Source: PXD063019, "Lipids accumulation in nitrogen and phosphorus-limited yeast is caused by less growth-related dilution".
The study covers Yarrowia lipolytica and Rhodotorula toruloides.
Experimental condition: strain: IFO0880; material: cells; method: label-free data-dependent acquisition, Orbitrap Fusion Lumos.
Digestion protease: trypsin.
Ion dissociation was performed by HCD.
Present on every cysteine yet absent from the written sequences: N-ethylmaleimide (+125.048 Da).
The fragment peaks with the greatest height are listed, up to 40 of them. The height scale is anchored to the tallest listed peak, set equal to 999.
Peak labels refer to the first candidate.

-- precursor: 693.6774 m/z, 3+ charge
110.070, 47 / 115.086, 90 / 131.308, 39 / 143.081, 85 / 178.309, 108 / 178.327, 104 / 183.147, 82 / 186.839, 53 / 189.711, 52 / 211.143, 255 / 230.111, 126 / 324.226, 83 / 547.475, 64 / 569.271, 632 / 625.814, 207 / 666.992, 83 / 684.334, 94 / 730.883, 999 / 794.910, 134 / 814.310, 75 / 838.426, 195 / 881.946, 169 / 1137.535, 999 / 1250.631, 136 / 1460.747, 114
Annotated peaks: y16²⁺ = 730.883, y13 = 1137.535, y13²⁺ = 569.271, internal PL = 211.143, y14²⁺ = 625.814, y19²⁺ = 838.426, y20²⁺ = 881.946, y18²⁺ = 794.910, b3 = 230.111, y16 = 1460.747, a2 = 115.086, b2 = 143.081, internal PLL = 324.226, internal PL-CO = 183.147, immonium H = 110.070
Match: AASSSSGAPLLPNGSNAHGAAGGK (confidence 90%)
Backbone bonds with an ion: 8 of 23 | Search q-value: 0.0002 | Observed mass: 2078.010 Da | Stretches of unproven order: G7-A8, P9-L10, P12-K24